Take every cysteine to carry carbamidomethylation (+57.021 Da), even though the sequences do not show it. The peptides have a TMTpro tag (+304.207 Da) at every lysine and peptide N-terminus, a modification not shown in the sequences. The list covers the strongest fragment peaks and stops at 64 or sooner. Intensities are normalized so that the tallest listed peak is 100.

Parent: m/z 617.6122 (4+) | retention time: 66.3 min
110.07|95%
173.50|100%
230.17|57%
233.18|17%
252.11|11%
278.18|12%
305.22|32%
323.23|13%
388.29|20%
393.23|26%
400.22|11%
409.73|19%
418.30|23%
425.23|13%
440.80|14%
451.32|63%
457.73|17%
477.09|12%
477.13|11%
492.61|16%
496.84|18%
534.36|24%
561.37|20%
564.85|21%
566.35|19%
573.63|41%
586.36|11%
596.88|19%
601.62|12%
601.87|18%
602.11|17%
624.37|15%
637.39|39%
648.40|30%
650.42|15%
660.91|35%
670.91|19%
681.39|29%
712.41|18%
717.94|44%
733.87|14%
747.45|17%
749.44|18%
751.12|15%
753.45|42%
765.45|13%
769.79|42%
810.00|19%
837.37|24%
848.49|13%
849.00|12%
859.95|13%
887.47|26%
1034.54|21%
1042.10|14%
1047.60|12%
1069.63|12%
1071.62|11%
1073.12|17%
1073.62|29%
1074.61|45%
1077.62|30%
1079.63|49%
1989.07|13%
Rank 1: KAALEAQNALHNM(ox)K
Est. probability: 0.99
Calculated monoisotopic mass: 2466.4198 Da | Precursor mass error: -0.1 ppm | Backbone bonds with an ion: 9 of 13 | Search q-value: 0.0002 | From protein: CUGBP Elav-like family member 1 (Celf1, P28659) | Observed mass: 2466.420 Da
Matched peaks:
m/z 451.32: y(1)
m/z 712.41: y(3)
m/z 425.23: y(4)++
m/z 496.84: b(4)++
m/z 561.37: b(5)++
m/z 596.88: b(6)++
m/z 660.91: b(7)++
m/z 717.94: b(8)++
m/z 753.45: b(9)++
m/z 810.00: b(10)++
m/z 534.36: y(2)-CH4SO
m/z 648.40: y(3)-CH4SO
m/z 393.23: y(4)-CH4SO++
m/z 601.62: p-CH4SO++++
m/z 110.07: imm(H)
m/z 305.22: whole tag
m/z 601.87: p-CH4SO++++ iso1
m/z 602.11: p-CH4SO++++ iso2

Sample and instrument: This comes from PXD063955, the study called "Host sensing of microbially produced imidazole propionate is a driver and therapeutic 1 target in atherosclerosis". The sample is from Mus musculus. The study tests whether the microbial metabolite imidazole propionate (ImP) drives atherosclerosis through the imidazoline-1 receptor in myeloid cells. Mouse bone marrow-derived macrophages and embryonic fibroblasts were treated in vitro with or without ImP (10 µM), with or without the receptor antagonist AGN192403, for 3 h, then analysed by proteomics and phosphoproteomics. Enzyme used for proteolysis: trypsin. Spectra from Orbitrap Fusion, fragmentation method HCD.